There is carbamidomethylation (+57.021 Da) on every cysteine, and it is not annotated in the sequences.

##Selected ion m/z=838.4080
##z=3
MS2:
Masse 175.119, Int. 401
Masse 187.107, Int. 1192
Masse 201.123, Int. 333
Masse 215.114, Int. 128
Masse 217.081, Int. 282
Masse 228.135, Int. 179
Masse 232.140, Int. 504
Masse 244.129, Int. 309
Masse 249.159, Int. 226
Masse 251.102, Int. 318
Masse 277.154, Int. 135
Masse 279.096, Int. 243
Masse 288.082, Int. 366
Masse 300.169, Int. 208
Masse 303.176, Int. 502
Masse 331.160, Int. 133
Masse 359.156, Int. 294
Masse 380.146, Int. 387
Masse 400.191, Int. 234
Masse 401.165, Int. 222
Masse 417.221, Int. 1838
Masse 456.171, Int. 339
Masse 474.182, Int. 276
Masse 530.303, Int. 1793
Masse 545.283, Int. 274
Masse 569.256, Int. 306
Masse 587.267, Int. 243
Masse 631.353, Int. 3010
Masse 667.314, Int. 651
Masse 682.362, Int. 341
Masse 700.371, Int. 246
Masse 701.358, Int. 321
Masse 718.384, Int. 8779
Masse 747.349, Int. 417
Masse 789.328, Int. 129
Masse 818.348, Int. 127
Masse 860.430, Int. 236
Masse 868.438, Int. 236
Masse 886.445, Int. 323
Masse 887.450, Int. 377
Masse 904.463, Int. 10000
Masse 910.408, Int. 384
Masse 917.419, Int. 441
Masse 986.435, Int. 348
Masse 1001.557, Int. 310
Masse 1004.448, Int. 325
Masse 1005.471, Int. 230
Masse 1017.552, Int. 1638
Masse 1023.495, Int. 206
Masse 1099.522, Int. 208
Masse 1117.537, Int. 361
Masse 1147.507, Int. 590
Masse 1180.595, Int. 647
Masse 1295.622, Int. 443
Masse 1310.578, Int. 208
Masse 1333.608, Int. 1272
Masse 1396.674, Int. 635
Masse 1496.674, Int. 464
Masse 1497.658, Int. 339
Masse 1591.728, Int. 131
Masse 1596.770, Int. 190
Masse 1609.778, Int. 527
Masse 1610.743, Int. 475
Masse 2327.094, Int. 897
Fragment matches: 904.463 -> y8, 718.384 -> y7, 631.353 -> y6, 417.221 -> y4, 530.303 -> y5, 1017.552 -> y9, 1333.608 -> b13, 187.107 -> b2, 2327.094 -> y21, 667.314 -> b13++, 1180.595 -> y10, 1396.674 -> y12, 232.140 -> y2, 303.176 -> y3, 1496.674 -> b14, 1295.622 -> y11, 917.419 -> b9, 175.119 -> y1, 380.146 -> internal TDY, 288.082 -> internal GDD, 1117.537 -> b11, 986.435 -> b10-H2O, 456.171 -> b5-H2O, 201.123 -> internal LS, 1004.448 -> b10, 886.445 -> y8-H2O, 701.358 -> y7-NH3, 251.102 -> internal DY-CO, 244.129 -> b3, 569.256 -> b6-H2O, 359.156 -> b4, 217.081 -> internal TD, 474.182 -> b5, 700.371 -> y7-H2O, 279.096 -> internal DY, 587.267 -> b6, 400.191 -> y4-NH3, 249.159 -> internal YL-CO, 401.165 -> internal GDDL, 300.169 -> internal LW, 1099.522 -> b11-H2O, 228.135 -> internal LN, 277.154 -> internal YL, 331.160 -> a4, 1591.728 -> b15-H2O, 789.328 -> b8, 215.114 -> y2-NH3
Sequence: SVGDDLSDKSITDYLWSTLNAGR (confident)
Mods: none
Elemental formula: C108H169N29O40
Calculated monoisotopic mass: 2512.2082 Da
Precursor error: -2.4 ppm
Share of listed intensity explained: 89%
Protein match: Citrate synthase (BJF96_g5019, A0A2J8E507)

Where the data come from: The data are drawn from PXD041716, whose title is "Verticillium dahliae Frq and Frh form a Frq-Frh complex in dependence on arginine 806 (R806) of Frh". The specimen is from Verticillium dahliae JR2. The study tests whether the clock proteins Frq and Frh of the plant pathogenic fungus Verticillium dahliae form a complex, and whether this depends on arginine 806 of Frh. GFP pull-downs from strains expressing Frh-GFP or Frh(R806H)-GFP were compared with a wild-type control carrying free GFP, in three biological replicates. Sample details: strain: JR2; material: mycelium; medium: simulated xylem medium; time: 2 days; extract: GFP pull-down eluate. Digestion: trypsin. Which instrument? Q Exactive HF. Multiply charged fragments may be listed at their singly charged m/z, since the data were charge-deconvoluted.